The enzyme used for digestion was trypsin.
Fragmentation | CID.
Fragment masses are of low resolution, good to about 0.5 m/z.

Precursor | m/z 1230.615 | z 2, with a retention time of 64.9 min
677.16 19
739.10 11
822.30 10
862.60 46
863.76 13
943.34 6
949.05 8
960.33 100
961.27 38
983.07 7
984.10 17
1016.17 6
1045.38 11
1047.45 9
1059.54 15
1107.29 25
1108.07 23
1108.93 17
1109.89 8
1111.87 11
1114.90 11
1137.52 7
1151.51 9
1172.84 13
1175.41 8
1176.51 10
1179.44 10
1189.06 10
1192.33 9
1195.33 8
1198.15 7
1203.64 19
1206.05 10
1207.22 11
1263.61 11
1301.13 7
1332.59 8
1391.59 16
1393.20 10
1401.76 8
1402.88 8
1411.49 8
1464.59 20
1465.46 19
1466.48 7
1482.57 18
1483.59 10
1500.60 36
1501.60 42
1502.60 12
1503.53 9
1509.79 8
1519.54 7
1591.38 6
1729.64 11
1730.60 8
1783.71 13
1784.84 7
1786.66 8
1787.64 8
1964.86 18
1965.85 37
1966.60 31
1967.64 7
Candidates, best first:
- VADLSSTGPIQGAGFVPSVGTEENK [highly likely]
PTMs: none | Calculated monoisotopic mass: 2459.2180 Da | Backbone bonds with an ion: 8 of 24 | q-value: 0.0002 | Measured neutral mass: 2459.215 Da | Order not shown by the fragments: V1-T7, P9-I10, G12-A13, G14-F15, P17-V19, G20-K25
Peak annotations:
677.16  y6
943.34  y9-NH3
960.33  y9
961.27  y9 iso1
1059.54  y10
1179.44  b13-H2O
1263.61  y12
1391.59  y14
1401.76  b15
1402.88  b15 iso1
1482.57  b16-H2O
1500.60  b16
1519.54  y15
1729.64  y17
1730.60  y17 iso1
1783.71  b19
1784.84  b19 iso1
1786.66  y18
1787.64  y18 iso1